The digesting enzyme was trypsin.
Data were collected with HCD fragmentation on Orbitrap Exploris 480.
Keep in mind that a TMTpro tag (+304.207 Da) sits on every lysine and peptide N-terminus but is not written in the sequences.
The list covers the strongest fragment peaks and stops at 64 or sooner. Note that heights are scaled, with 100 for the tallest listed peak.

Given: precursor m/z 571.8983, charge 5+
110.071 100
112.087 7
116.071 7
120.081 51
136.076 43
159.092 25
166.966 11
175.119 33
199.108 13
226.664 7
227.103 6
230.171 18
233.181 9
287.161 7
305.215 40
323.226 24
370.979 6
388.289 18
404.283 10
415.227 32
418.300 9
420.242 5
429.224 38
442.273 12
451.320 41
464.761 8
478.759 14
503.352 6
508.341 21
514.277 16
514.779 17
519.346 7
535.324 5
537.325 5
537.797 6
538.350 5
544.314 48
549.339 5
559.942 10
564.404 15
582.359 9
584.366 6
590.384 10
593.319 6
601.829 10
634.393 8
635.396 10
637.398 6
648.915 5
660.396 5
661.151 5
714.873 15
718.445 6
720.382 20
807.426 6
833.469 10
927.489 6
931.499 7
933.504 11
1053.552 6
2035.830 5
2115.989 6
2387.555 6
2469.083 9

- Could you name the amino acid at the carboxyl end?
  Arginine, symbol R.

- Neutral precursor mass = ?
  2854.455 Da, where the mass equals 5 times (m/z − 1.00728).

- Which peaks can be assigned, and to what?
  175.119 y1; 544.314 y6^2; 601.829 y7^2; 714.873 y9^2; 442.273 b1; 287.161 b2^2; 720.382 b3; 429.224 b4^2; 478.759 b5^2; 514.277 b6^2; 593.319 y7-NH3^2; 199.108 internal PE-CO; 227.103 internal PE; 110.071 imm. H; 112.087 imm. R-NH3; 120.081 imm. F; 136.076 imm. Y; 159.092 imm. W; 305.215 tag ion; 514.779 b6^2 M+1

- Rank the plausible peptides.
  HMFHVAWVDPEDPYKGYR - high, 99%